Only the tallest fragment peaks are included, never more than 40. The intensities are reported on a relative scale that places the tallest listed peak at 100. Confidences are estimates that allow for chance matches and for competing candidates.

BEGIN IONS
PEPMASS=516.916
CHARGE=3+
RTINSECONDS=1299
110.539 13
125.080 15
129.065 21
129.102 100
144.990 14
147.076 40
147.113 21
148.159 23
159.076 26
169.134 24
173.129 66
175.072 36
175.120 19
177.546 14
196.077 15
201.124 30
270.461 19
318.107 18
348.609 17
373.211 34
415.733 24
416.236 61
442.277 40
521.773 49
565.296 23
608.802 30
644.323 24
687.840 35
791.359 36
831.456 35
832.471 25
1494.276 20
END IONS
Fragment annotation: 175.120 [y1+ +R] | 442.277 [y4+ +GLP] | 521.773 [y9++] | 565.296 [y10++ +S] | 608.802 [y11++ +S] | 644.323 [y12++ +A] | 687.840 [y13++ +S] | 175.072 [b2+ +SS] | 147.076 [a2+]
Candidates:
#1 SSSASSPEMKDGLPR - 99%
Theoretical neutral mass: 1547.7250 Da
Intensity explained: 31%
Backbone bonds with an ion: 7 of 14
Source protein: Serine/arginine repetitive matrix protein 2 (SRRM2, Q9UQ35)
Position in protein: 1419-1433
Precursor neutral mass: 1547.726 Da

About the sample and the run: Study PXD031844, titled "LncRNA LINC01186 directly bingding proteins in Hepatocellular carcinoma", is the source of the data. Sample origin: Homo sapiens. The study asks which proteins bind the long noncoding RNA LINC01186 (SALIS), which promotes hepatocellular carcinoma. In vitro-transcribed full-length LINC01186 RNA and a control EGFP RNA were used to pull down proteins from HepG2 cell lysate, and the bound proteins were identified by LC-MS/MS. Sample details: strain: HepG2; material: cell lysate; extract: RNA pulldown, in-gel tryptic digest. The digestion used trypsin. Precursors were fragmented using HCD; instrument: Orbitrap Fusion.